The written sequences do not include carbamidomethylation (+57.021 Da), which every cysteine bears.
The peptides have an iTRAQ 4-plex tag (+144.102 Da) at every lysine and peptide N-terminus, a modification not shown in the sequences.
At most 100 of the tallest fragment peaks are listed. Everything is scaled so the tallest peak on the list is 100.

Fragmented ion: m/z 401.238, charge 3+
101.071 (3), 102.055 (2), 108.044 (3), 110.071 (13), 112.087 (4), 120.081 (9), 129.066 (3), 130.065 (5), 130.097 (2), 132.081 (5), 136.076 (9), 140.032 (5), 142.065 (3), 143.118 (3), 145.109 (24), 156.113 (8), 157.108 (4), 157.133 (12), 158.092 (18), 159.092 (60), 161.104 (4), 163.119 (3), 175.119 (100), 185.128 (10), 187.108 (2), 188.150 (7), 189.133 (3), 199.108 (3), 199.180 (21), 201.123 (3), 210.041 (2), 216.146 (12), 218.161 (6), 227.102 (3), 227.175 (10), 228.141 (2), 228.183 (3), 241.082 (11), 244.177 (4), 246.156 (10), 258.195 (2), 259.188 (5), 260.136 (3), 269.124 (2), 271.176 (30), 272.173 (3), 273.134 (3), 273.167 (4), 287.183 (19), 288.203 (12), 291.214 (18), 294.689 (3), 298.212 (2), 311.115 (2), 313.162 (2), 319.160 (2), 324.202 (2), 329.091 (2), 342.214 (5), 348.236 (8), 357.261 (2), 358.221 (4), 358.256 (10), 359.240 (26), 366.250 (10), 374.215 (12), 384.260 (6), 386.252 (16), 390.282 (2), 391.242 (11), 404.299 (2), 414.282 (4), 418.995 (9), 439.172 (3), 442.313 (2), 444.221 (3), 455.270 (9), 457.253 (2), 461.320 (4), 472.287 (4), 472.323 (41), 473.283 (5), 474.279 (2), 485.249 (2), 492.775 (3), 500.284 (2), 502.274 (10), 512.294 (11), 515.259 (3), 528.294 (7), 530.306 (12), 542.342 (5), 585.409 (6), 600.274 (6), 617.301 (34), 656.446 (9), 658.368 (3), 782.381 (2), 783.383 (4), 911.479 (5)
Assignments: 175.119 is y1 +R, 288.203 is y2 +L, 359.240 is y3 +A, 472.323 is y4 +L, 585.409 is y5 +I, 246.156 is b1 +T, 374.215 is b2 +Q, 502.274 is b3 +Q, 617.301 is b4 +D, 157.108 is y1-H2O, 158.092 is y1-NH3, 271.176 is y2-NH3, 342.214 is y3-NH3, 485.249 is b3-NH3, 600.274 is b4-NH3, 218.161 is a1, 474.279 is a3, 298.212 is internal ILA, 101.071 is imm Q, 112.087 is imm R-NH3, 145.109 is cleaved tag
Hits:
  TQQDILALR, probability 99%
Modified residues: only the fixed ones
Calculated monoisotopic mass: 1200.6948 Da
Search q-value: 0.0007
Species: Mus musculus
Precursor neutral mass: 1200.692 Da
Order not shown by the fragments: none

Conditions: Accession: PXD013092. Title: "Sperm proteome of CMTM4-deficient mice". The sample is from Mus musculus. Sample details: material: sperm; itraq mix: Cmtm4 knockout and wild type. Enzymatic digestion was performed using trypsin. Analysis was carried out on Q Exactive.